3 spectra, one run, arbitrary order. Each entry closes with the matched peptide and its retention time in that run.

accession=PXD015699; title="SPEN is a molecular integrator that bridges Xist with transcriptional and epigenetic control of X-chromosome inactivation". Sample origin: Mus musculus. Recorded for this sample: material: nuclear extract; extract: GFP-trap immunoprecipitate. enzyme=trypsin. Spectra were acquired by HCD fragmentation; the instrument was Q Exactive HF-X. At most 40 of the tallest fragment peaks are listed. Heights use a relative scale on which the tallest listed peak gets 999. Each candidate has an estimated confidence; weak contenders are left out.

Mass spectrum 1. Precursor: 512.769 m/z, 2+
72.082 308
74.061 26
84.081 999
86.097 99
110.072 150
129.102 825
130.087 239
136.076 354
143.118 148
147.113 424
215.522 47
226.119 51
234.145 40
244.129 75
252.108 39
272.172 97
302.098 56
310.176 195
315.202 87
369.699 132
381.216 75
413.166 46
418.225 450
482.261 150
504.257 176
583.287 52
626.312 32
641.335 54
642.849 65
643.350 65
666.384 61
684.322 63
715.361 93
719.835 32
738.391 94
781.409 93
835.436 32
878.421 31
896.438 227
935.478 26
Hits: {"KDDAITAYK": 0.99}
Fragment assignments: 74.061 (imm. T), 84.081 (imm. K-NH3), 86.097 (imm. L/I), 129.102 (y1-H2O), 130.087 (y1-NH3), 136.076 (imm. Y), 147.113 (y1), 226.119 (b2-H2O), 244.129 (b2), 302.098 (internal-DDA), 310.176 (y2), 381.216 (y3), 413.166 (b4-NH3), 482.261 (y4), 504.257 (precursor-NH3++), 626.312 (b6-H2O), 666.384 (y6), 715.361 (b7), 781.409 (y7), 878.421 (b8), 896.438 (y8)
tR = 23.8 min

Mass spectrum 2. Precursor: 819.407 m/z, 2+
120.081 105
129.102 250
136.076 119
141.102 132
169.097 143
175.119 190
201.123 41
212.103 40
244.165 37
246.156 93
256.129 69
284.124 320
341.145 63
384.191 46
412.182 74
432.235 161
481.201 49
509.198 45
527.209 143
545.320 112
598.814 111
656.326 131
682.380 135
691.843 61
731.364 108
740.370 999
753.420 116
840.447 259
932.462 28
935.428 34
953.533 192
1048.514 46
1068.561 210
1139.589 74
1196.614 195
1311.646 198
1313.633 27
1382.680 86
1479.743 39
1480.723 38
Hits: {"SAPADGADLSAHLWAR": 0.99}
Fragment assignments: 141.102 (internal-AP-CO), 169.097 (internal-AP), 175.119 (y1), 201.123 (internal-LS), 246.156 (y2), 256.129 (b3), 284.124 (internal-PAD), 341.145 (internal-PADG), 412.182 (internal-PADGA), 432.235 (y3), 481.201 (b6-H2O), 527.209 (internal-PADGAD), 545.320 (y4), 598.814 (y11++), 656.326 (y12++), 682.380 (y5), 691.843 (y13++), 731.364 (y14-H2O++), 740.370 (y14++), 753.420 (y6), 840.447 (y7), 953.533 (y8), 1068.561 (y9), 1139.589 (y10), 1196.614 (y11), 1311.646 (y12), 1382.680 (y13), 1479.743 (y14)
tR = 53.9 min

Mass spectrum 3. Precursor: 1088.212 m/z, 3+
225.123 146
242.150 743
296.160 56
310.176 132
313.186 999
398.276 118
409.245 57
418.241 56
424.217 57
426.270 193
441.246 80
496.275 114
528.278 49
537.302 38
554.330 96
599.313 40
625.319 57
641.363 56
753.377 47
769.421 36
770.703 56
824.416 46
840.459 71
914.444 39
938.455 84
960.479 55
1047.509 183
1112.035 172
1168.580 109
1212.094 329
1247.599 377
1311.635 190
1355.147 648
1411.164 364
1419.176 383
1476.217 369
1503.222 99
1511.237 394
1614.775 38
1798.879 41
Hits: {"LQALQSQASLESSSQRLPDGEVNAQESVYK": 0.99}
Fragment assignments: 225.123 (b2-NH3), 242.150 (b2), 296.160 (b3-NH3), 310.176 (y2), 313.186 (b3), 398.276 (a4), 409.245 (y3), 426.270 (b4), 441.246 (internal-QALQ), 496.275 (y4), 537.302 (b5-NH3), 554.330 (b5), 625.319 (y5), 641.363 (b6), 753.377 (y6), 769.421 (b7), 824.416 (y7), 840.459 (b8), 938.455 (y8), 960.479 (y17++), 1047.509 (y19++), 1112.035 (y20++), 1168.580 (y21++), 1212.094 (y22++), 1247.599 (y23++), 1311.635 (y24++), 1355.147 (y25++), 1419.176 (y26++), 1511.237 (y28++)
tR = 57.0 min